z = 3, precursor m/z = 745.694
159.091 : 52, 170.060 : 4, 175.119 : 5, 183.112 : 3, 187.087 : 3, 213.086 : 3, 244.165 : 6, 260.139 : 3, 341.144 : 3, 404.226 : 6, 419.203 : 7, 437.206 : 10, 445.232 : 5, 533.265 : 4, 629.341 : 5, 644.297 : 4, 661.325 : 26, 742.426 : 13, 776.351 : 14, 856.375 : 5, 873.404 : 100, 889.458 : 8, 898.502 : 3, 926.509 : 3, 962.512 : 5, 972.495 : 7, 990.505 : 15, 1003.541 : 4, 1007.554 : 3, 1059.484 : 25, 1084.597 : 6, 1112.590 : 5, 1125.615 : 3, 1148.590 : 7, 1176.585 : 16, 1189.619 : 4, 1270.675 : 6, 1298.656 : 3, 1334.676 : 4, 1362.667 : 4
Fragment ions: imm(W) (159.091), y1 (175.119), PD internal (213.086), PDQ internal (341.144), y3 (404.226), b3 (419.203), y7++ (437.206), b7++ (445.232), y4 (533.265), b5 (629.341), y5-NH3 (644.297), y5 (661.325), b6 (742.426), y6 (776.351), y7-NH3 (856.375), y7 (873.404), b7 (889.458), b8-CH4SO (926.509), a8 (962.512), b8-H2O (972.495), b8 (990.505), y8 (1059.484), b9-CH4SO (1112.590), a9 (1148.590), b9 (1176.585), a10 (1334.676), b10 (1362.667)
What it could be:
#1 DFRPLLM[+15.9949]TWWPDQETQR (very strong)
Elemental formula: C101H147N27O29S | Monoisotopic mass: 2234.0579 Da | Backbone bonds with an ion: 12 of 16 | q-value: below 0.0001 | Protein's organism: Streptococcus mutans

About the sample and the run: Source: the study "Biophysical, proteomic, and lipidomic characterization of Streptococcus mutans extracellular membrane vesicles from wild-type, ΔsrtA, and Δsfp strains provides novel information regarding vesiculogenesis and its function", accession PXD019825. Organism: Streptococcus mutans serotype C. Experimental condition: material: cytoplasmic membrane; medium: Terleckyj defined medium; genotype: sfp deletion. Protein cleavage by trypsin. Spectra were acquired on Q Exactive HF.